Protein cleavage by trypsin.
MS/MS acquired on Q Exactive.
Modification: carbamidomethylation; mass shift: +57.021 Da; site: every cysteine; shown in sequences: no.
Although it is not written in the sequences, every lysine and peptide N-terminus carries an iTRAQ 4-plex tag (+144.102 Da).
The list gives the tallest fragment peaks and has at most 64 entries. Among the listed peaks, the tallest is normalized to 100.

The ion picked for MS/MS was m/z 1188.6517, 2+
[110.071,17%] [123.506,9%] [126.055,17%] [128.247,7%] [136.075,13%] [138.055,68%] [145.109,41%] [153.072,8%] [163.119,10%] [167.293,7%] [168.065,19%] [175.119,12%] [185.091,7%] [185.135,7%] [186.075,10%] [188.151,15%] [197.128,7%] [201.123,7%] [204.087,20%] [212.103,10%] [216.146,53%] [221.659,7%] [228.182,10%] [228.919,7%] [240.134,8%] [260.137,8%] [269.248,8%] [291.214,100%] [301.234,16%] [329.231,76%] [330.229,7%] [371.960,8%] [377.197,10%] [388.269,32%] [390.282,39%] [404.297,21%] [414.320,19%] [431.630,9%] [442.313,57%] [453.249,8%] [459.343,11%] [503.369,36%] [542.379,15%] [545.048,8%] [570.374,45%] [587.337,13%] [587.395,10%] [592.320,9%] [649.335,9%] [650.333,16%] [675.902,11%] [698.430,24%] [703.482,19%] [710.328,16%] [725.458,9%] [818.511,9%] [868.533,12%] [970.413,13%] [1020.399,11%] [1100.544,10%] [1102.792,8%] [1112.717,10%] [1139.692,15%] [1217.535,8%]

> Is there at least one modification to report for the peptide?
Modifications to report: none.

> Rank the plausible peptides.
1. AILQQLGLNSTCDDSILVK | very high

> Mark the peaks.
  145.109 intact tag
  188.151 a1
  201.123 internal-SI
  216.146 b1
  291.214 y1
  301.234 a2
  329.231 b2
  390.282 y2
  414.320 a3
  442.313 b3
  503.369 y3
  542.379 a4
  570.374 b4
  698.430 b5
  703.482 y5
  818.511 y6
  868.533 b7

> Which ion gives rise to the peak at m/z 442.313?
The signal at m/z 442.313 corresponds to b3, namely the first 3 residues (AIL), charge 1+.

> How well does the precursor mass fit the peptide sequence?
m/z (calc) = 1188.6560; error = -3.6 ppm.